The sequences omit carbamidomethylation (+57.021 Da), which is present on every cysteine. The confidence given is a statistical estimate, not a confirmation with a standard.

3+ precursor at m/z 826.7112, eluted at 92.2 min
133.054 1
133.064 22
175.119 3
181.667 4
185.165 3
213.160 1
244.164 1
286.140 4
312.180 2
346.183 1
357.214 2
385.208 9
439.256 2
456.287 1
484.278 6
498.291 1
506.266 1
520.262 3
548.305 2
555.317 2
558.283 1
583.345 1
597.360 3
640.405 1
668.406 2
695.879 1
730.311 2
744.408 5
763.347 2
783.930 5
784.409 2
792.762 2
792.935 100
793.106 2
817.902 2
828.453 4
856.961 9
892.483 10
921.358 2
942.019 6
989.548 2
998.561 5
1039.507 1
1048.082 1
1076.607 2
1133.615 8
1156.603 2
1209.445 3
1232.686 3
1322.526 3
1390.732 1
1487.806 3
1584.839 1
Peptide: REASGNDLLTVLCQTEDDDGNR
Confidence: probable
Formula: C97H160N32O42S; Precursor mass error: +1.2 ppm; Matched intensity: 7%; Cleavages seen: 6 of 21; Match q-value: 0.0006; Order taken from the database: R1-D7, L8-V11, C13-Q14, T15-D19, G20-N21
Peak labels: y1 at 175.119, y3 at 346.183, b10-H2O(2+) at 520.262, b7 at 730.311, y8 at 921.358, b10-H2O at 1039.507, b11 at 1156.603, y10 at 1209.445, y11 at 1322.526
Likely also present: GDLVVIVAGAPPGTVGSTNLIHVHR, charge 3, m/z 827.13; its peaks: b3 at 286.140, y2 at 312.180, b4 at 385.208, b5 at 484.278, y4 at 548.305, b6 at 597.360, y10 at 1133.615, y11 at 1232.686, y14 at 1487.806

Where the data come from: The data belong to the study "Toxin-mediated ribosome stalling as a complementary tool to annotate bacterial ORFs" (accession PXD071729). This one is from Mycobacterium tuberculosis H37Rv. The protein sample was treated with trypsin for digestion. Instrument | Orbitrap Eclipse.